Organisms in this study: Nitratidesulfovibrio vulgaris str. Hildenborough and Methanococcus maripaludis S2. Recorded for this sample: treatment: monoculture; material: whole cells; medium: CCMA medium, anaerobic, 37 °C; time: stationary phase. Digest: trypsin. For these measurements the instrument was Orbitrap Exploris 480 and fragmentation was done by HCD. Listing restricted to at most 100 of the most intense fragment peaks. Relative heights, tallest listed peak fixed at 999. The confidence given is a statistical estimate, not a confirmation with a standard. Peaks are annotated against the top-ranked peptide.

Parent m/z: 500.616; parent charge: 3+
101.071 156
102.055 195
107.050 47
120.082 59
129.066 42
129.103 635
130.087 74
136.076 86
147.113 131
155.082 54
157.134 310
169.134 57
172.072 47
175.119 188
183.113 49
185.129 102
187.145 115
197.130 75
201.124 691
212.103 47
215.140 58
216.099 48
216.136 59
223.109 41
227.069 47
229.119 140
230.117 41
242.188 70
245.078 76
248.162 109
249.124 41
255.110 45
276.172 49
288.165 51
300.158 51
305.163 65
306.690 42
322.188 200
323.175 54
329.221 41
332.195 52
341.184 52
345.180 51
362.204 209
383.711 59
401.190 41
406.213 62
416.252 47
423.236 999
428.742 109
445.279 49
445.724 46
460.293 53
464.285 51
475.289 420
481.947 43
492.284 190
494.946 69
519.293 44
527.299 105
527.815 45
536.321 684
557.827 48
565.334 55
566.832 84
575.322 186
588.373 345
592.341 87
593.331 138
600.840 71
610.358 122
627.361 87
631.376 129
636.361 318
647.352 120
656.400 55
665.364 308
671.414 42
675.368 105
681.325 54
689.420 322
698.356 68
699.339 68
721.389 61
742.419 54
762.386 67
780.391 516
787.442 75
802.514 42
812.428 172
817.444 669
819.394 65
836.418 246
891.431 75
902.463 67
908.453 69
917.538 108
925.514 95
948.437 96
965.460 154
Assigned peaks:
- y1 +K, 147.113
- y3 +GQ, 332.195
- y4 +I, 445.279
- y6 +TE, 675.368
- y7 +H, 812.428
- y8 +I, 925.514
- y10^2 +FK, 600.840
- y11^2 +A, 636.361
- b2 +DL, 229.119
- b3 +A, 300.158
- b5 +FK, 575.322
- b5^2, 288.165
- y1-H2O, 129.103
- y1-NH3, 130.087
- y11-H2O^2, 627.361
- a2, 201.124
- Imm-Q, 101.071
- Imm-E, 102.055
- Imm-F, 120.082
Sequences that fit:
1. DLAFKIHTEIGQK (prob. 0.99)
PTMs: none
Intensity explained: 25%
From protein: GTP1/OBG family:ATP/GTP-binding site motif A (P-loop):TGS domain (MMP1122, Q6LY69)
Protein positions: 349-361
Organism: Methanococcus maripaludis
Neutral mass: 1498.826 Da
Probably co-isolated: KLSYTQDEITFR, charge 3, m/z 500.93; its peaks: y1 175.119, b2 242.188, y2 322.188, b3 329.221, y3 423.236, b4 492.284, y4 536.321, b5 593.331, y5 665.364, b6 721.389, y6 780.391, b7 836.418, y7 908.453, b8 965.460